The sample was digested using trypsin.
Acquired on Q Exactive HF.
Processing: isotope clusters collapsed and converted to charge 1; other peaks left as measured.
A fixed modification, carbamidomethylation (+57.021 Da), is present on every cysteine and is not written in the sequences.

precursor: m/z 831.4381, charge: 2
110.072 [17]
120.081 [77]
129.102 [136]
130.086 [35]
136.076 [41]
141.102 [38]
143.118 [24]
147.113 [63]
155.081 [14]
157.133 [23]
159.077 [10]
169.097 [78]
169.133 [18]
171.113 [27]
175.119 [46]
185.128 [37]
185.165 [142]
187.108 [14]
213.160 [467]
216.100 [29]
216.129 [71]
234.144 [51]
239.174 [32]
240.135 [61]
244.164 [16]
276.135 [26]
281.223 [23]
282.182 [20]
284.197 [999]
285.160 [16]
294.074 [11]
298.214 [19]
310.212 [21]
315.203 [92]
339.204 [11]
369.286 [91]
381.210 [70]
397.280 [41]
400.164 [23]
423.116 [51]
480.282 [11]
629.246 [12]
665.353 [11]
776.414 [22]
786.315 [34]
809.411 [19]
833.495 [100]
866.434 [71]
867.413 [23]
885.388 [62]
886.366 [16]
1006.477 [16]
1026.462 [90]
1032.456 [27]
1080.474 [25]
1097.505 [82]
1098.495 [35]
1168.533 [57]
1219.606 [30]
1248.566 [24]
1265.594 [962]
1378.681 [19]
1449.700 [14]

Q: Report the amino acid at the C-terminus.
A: Lysine, i.e. K.

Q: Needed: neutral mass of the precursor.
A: It comes to 1660.862 Da, via (m/z − 1.00728) × 2.

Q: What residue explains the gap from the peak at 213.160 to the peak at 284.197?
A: Spacing 71.037 -> alanine (A), residue mass 71.037.

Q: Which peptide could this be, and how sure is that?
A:
1. VLALPAACGGSNAVFSK (0.99)

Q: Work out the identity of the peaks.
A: 120.081 is imm(F); 129.102 is y1-H2O; 130.086 is y1-NH3; 141.102 is PA-CO internal; 143.118 is AV-CO internal; 147.113 is y1; 157.133 is LA-CO internal; 169.097 is PA internal; 171.113 is AV internal; 185.128 is LA internal; 185.165 is a2; 213.160 is b2; 234.144 is y2; 240.135 is PAA internal; 282.182 is ALP internal; 284.197 is b3; 298.214 is LAL internal; 369.286 is a4; 381.210 is y3; 397.280 is b4; 400.164 is PAAC internal; 480.282 is y4; 665.353 is y6; 809.411 is y8; 866.434 is y9; 1026.462 is y10; 1080.474 is y11-NH3; 1097.505 is y11; 1168.533 is y12; 1248.566 is y13-NH3; 1265.594 is y13; 1378.681 is y14; 1449.700 is y15

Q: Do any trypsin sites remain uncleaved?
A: No, none.

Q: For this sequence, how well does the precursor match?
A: Since the calculated m/z is 831.4376, the error works out to +0.6 ppm.

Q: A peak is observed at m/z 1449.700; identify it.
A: The peak at m/z 1449.700 belongs to y15, i.e. the last 15 residues (ALPAACGGSNAVFSK), charge 1+.